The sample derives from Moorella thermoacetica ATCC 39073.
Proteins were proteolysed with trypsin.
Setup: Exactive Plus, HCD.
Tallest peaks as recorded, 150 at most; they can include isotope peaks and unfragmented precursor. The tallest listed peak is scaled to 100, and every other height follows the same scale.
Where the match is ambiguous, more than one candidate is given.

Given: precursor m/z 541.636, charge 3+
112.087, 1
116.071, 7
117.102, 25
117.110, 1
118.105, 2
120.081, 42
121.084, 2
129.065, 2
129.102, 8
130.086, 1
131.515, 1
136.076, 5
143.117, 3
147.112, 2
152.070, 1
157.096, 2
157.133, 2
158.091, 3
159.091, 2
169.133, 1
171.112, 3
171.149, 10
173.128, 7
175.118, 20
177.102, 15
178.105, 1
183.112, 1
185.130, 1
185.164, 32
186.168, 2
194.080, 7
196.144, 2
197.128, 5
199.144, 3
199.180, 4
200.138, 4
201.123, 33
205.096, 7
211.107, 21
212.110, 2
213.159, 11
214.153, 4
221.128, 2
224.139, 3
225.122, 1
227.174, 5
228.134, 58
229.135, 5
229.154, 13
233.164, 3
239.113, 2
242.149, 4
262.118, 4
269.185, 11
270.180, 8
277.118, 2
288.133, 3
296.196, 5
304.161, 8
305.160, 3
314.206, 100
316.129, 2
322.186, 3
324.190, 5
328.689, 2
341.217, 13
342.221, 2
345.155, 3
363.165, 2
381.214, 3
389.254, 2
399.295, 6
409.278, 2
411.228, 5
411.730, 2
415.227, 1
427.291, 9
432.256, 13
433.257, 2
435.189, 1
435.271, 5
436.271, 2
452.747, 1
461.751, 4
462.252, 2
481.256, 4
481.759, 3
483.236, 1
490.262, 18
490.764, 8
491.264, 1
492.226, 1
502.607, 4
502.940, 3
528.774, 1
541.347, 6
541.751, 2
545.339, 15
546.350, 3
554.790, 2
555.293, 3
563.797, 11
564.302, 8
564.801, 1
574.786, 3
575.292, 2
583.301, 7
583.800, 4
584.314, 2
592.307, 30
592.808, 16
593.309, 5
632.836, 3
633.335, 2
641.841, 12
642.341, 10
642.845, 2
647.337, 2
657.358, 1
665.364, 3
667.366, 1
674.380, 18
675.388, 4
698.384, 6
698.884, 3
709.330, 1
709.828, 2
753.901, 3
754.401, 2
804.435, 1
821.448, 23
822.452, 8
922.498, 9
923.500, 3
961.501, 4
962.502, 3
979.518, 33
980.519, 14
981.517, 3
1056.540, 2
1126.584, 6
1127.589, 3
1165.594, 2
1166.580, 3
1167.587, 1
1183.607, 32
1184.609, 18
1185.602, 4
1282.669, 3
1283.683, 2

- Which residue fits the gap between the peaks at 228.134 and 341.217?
  Difference 113.083, in line with leucine or isoleucine (L/I) (residue mass 113.084).

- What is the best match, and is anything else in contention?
  VQLVGFGTFEIKER, 0.99

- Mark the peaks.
  * 112.087 = imm. R-NH3
* 120.081 = imm. F
* 121.084 = imm. F iso1
* 129.102 = internal VG-CO
* 157.096 = internal VG
* 158.091 = y1-NH3
* 175.118 = y1
* 177.102 = internal GF-CO
* 178.105 = internal GF-CO iso1
* 185.164 = internal LV-CO
* 186.168 = internal LV-CO iso1
* 200.138 = a2
* 205.096 = internal GF
* 211.107 = b2-NH3
* 212.110 = b2-NH3 iso1
* 213.159 = internal LV
* 214.153 = internal QL-CO
* 228.134 = b2
* 229.135 = b2 iso1
* 242.149 = internal QL
* 262.118 = internal GFG
* 270.180 = internal LVG
* 277.118 = internal FE
* 304.161 = y2
* 324.190 = b3-NH3
* 328.689 = y5-H2O++
* 341.217 = b3
* 342.221 = b3 iso1
* 363.165 = internal GFGT
* 411.228 = y6++
* 411.730 = y6++ iso1
* 415.227 = y3-NH3
* 432.256 = y3
* 433.257 = y3 iso1
* 435.189 = internal GTFE
* 452.747 = y7-H2O++
* 461.751 = y7++
* 462.252 = y7++ iso1
* 481.256 = y8-H2O++
* 481.759 = y8-H2O++ iso1
* 490.262 = y8++
* 490.764 = y8++ iso1
* 491.264 = y8++ iso2
* 545.339 = y4
* 554.790 = y9-H2O++
* 555.293 = y9-H2O++ iso1
* 563.797 = y9++
* 564.302 = y9++ iso1
* 564.801 = y9++ iso2
* 583.301 = y10-H2O++
* 583.800 = y10-H2O++ iso1
* 592.307 = y10++
* 592.808 = y10++ iso1
* 593.309 = y10++ iso2
* 632.836 = y11-H2O++
* 633.335 = y11-H2O++ iso1
* 641.841 = y11++
* 642.341 = y11++ iso1
* 642.845 = y11++ iso2
* 657.358 = y5-NH3
* 674.380 = y5
* 675.388 = y5 iso1
* 698.384 = y12++
* 698.884 = y12++ iso1
* 753.901 = y13-NH3++
* 754.401 = y13-NH3++ iso1
* 821.448 = y6
* 822.452 = y6 iso1
* 922.498 = y7
* 923.500 = y7 iso1
* 961.501 = y8-H2O
* 962.502 = y8-H2O iso1
* 979.518 = y8
* 980.519 = y8 iso1
* 981.517 = y8 iso2
* 1126.584 = y9
* 1127.589 = y9 iso1
* 1165.594 = y10-H2O
* 1166.580 = y10-NH3
* 1167.587 = y10-NH3 iso1
* 1183.607 = y10
* 1184.609 = y10 iso1
* 1185.602 = y10 iso2
* 1282.669 = y11

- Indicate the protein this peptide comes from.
  Bacterial nucleoid protein Hbs (Moth_0085, Q2RMB5), residues 42 to 55 (other genes whose proteins hold it: 1).

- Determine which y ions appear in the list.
  y1, y2, y3, y4, y5, y6, y7, y8, y9, y10, y11 and y12.

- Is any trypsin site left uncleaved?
  The missed-cleavage count is 1, with no cut after K12.

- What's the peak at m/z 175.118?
  m/z 175.118 is identified as y1, representing the last residue (R), charge 1+.